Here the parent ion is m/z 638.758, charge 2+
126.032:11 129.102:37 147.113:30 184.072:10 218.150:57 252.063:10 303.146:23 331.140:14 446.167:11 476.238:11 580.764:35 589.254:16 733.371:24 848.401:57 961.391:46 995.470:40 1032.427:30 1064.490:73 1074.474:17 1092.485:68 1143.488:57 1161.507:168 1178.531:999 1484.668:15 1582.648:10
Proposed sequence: NS[Phospho]FDEKEEAK, probability 0.99
Mods: phosphorylation on S2
Intensity explained: 23%
Measured neutral mass: 1275.501 Da
Order taken from the database: N1-S2, E5-K6
Fragment matches: y1-H2O 129.102; y1 147.113; b2-H3PO4 184.072; y2 218.150; b3-H3PO4 331.140; b4-H3PO4 446.167; y4 476.238; y6 733.371; y7 848.401; b8-H3PO4 961.391; y8 995.470; b9-H3PO4 1032.427; y9-H3PO4 1064.490

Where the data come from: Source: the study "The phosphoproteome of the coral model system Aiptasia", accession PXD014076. The sample comes from Exaiptasia diaphana. Cleaved with trypsin. Fragment peaks have been charge-reduced to 1+ wherever their charge could be determined.